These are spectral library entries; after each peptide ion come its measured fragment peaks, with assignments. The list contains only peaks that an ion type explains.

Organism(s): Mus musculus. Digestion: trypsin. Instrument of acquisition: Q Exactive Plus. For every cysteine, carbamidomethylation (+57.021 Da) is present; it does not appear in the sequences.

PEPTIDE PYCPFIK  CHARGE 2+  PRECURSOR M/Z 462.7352
70.0657 999 imm. P
84.0812 186 imm. K-NH3
86.0968 589 imm. L/I
120.0808 530 imm. F
129.1021 202 y1-H2O
130.0861 188 y1-NH3
133.0430 28 imm. C(cam)
136.0755 217 imm. Y
147.1124 280 y1
217.1345 36 internal-PF-CO
233.1278 297 a2
245.1280 97 internal-PF
260.1964 91 y2
261.1227 106 b2
324.1006 58 internal-YC
358.2132 54 internal-PFI
405.1580 143 internal-CPF
407.2637 30 y3
421.1530 139 b3
504.3170 192 y4
518.2378 30 internal-CPFI
568.2224 26 internal-YCPF
637.2832 27 a5
647.3253 32 y5-NH3
664.3472 115 y5
665.2725 25 b5
827.4100 111 y6
Confidence: firm, 99%

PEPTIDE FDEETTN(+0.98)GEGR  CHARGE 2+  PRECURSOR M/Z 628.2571
88.0397 17 imm. D
102.0552 115 imm. E
120.0809 999 imm. F
158.0921 19 y1-NH3
175.1185 42 y1
185.0911 64 internal-TT-H2O
203.1023 14 internal-TT
213.0856 43 internal-ET-H2O
217.0806 38 internal-TN(+0.98)
231.0959 44 internal-ET
232.1400 216 y2
235.1073 358 a2
241.0818 54 internal-EE-H2O
245.0758 166 internal-DE
259.0925 104 internal-EE
263.1024 629 b2
356.1081 17 internal-DEE-H2O
361.1834 41 y3
364.1493 60 a3
374.1183 101 internal-DEE
392.1449 215 b3
418.2040 613 y4
493.1938 22 a4
515.2194 54 y5-H2O
516.2050 54 y5-NH3
521.1860 50 b4
533.2303 524 y5
604.2219 16 b5-H2O
616.2646 17 y6-H2O
617.2457 20 y6-NH3
622.2341 14 b5
634.2772 446 y6
717.3159 25 y7-H2O
735.3257 590 y7
846.3554 68 y8-H2O
864.3674 275 y8
975.3976 72 y9-H2O
993.4093 266 y9
1108.4412 156 y10
Confidence: firm, 99%

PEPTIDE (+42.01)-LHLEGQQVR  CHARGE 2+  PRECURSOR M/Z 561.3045
84.0447 37 imm. E-H2O
86.0969 82 imm. L/I
101.0711 23 imm. Q
102.0550 14 imm. E
110.0714 237 imm. H
112.0869 28 imm. R-NH3
128.1070 103 a1
158.0922 45 y1-NH3
175.1189 159 y1
223.1552 90 internal-HL-CO
251.1496 94 internal-HL
265.1649 64 a2
275.1496 328 b2-H2O
293.1604 137 b2
388.2328 54 b3-H2O
483.7580 110 y8^2
517.2760 22 b4-H2O
552.2983 39 parent-H2O^2
587.3259 233 y5
698.3571 14 y6-H2O
716.3668 439 y6
720.3661 12 b6
812.4186 31 y7-NH3
829.4504 999 y7
966.5052 42 y8
Confidence: good, 85%